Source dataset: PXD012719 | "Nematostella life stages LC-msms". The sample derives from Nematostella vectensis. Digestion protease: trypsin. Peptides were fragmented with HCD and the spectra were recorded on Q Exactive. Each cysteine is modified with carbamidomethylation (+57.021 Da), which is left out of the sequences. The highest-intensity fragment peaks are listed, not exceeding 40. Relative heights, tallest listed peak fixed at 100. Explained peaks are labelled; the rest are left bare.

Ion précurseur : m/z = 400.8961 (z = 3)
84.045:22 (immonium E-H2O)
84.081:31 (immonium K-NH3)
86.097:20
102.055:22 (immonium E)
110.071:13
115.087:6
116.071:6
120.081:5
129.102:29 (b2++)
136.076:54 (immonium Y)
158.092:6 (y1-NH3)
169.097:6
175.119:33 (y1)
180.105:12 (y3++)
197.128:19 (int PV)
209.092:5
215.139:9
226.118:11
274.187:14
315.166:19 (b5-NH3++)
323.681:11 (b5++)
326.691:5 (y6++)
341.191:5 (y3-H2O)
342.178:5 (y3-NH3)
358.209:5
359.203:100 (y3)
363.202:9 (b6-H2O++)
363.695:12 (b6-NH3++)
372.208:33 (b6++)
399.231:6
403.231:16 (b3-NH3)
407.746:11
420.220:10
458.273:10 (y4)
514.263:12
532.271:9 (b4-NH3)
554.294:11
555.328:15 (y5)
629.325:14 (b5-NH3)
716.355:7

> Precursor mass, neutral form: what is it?
Computed: 1199.666 Da. Method: (m/z − 1.00728) × 3.

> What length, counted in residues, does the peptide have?
It contains 10 residues.

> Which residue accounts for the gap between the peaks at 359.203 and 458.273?
The gap amounts to 99.070; the matching residue is valine (V) at residue mass 99.068.

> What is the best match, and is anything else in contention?
KKYEPPVPSR - firm

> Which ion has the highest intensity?
Ion y3 is the peak at m/z 359.203: the last 3 residues (PSR), charge 1+.

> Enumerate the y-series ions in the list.
y1, y3, y4, y5 and y6.

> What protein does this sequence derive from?
26S proteasome regulatory subunit 4 (NEMVEDRAFT_v1g176351, A7T284), residues 24 to 33.